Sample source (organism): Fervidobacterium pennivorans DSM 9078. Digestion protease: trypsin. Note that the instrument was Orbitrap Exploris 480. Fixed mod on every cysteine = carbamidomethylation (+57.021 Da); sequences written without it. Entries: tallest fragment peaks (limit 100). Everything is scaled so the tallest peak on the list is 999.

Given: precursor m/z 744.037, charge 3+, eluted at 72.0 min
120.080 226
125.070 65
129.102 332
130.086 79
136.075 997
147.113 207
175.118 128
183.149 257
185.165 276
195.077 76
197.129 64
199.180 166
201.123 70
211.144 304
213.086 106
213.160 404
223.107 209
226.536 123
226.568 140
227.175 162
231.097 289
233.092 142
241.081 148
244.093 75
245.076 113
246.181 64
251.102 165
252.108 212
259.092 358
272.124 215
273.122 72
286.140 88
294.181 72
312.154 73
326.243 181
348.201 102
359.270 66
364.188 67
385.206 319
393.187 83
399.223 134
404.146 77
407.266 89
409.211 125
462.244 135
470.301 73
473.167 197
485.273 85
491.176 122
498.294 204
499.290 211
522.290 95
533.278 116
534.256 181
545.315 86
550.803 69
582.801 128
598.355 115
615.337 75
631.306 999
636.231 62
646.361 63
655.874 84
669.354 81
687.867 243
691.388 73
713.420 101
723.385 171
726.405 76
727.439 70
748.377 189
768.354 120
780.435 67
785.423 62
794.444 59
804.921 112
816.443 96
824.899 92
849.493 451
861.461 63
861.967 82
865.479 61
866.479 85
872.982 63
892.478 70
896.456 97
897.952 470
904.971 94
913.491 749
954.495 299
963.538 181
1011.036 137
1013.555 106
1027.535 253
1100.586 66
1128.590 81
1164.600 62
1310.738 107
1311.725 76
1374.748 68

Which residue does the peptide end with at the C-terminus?
Arginine [R].

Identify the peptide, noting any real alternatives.
#1 EEYSYLAPLHNPPNIM[Oxidation]GIR: 98%

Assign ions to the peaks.
175.118: y1 | 816.443: y7 | 913.491: y8 | 1027.535: y9 | 1164.600: y10 | 582.801: y10^2+ | 1374.748: y12 | 687.867: y12^2+ | 723.385: y13^2+ | 861.461: y15^2+ | 904.971: y16^2+ | 259.092: b2 | 849.493: y8-CH4SO | 896.456: y8-NH3 | 963.538: y9-CH4SO | 550.803: y10-CH4SO^2+ | 1310.738: y12-CH4SO | 655.874: y12-CH4SO^2+ | 691.388: y13-CH4SO^2+ | 872.982: y16-CH4SO^2+ | 241.081: b2-H2O | 404.146: b3-H2O | 491.176: b4-H2O | 231.097: a2 | 348.201: int PLH | 364.188: int SYL | 462.244: int PLHN | 136.075: imm Y | 861.967: y15^2+ M+1